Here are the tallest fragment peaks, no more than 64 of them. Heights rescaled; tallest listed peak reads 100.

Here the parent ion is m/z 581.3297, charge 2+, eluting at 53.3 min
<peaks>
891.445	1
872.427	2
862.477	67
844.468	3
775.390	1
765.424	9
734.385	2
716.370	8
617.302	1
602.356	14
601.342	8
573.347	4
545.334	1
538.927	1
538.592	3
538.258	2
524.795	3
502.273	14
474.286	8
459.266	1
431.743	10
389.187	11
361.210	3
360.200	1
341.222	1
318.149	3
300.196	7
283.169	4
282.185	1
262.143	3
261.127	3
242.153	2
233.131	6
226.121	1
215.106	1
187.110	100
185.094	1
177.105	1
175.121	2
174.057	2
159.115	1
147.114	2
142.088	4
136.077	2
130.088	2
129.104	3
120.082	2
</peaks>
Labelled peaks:
* 187.11 = int VD-CO
* 862.48 = y8
* 602.36 = y6
* 502.27 = int PYGAL
* 389.19 = int PYGA
* 431.74 = y8^2+
* 765.42 = y7
* 601.34 = int PYGALV
* 300.20 = b2
* 233.13 = int PY-CO
* 283.17 = b2-NH3
* 262.14 = y2
* 524.80 = y9^2+
* 361.21 = y3
* 844.47 = y8-H2O
* 261.13 = int PY
* 129.10 = y1-H2O
* 318.15 = int PYG
* 147.11 = y1
* 136.08 = imm. Y
* 130.09 = y1-NH3
* 242.15 = int GAL
* 341.22 = int GALV
* 545.33 = y5
* 215.11 = int VD
* 282.19 = b2-H2O
Top hit: LK[Carboxymethyl]PYGALVDK, 0.75; alternatively anything else, 0.25

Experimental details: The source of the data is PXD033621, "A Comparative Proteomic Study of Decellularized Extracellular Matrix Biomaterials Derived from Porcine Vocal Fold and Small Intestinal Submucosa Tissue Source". The material is from Sus scrofa. Sample conditions: material: small intestinal submucosa; treatment: decellularized (commercial). Digestion protease: trypsin. MS used: Orbitrap Fusion.